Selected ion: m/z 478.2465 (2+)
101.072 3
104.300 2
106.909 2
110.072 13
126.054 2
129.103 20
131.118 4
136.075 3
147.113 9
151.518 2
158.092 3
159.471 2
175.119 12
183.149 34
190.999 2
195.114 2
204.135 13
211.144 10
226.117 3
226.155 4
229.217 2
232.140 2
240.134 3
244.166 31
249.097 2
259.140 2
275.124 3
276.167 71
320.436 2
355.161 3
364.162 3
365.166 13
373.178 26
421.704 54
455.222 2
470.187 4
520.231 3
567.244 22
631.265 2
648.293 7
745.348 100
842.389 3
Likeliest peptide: LPPQEDTR (99%)
Theoretical neutral mass: 954.4771 Da
Precursor error: +1.5 ppm
Explained intensity: 72%
Bond coverage: 6 of 7
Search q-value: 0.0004
Protein: Coiled-coil domain-containing protein 22 (CCDC22, O60826)
Protein's organism: Homo sapiens
Explained peaks: y6 (745.348); y2 (276.167); y7++ (421.704); a2 (183.149); y6++ (373.178); internal PPQED (567.244); y1 (175.119); b2 (211.144); y5 (648.293); internal PQED (470.187); y7 (842.389); internal PQ (226.117); imm(Q) (101.072); y1-NH3 (158.092); y4 (520.231); internal PQE (355.161); y5-NH3 (631.265); y2-NH3 (259.140); internal PP (195.114)

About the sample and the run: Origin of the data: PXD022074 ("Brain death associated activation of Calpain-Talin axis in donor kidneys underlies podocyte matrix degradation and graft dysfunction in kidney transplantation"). Species of origin: Homo sapiens. Sample conditions: run type: fraction series; material: kidney cortex biopsy, pooled; fraction: gel slice 10. Protease for the digest: trypsin. The measurements were made on Q Exactive HF.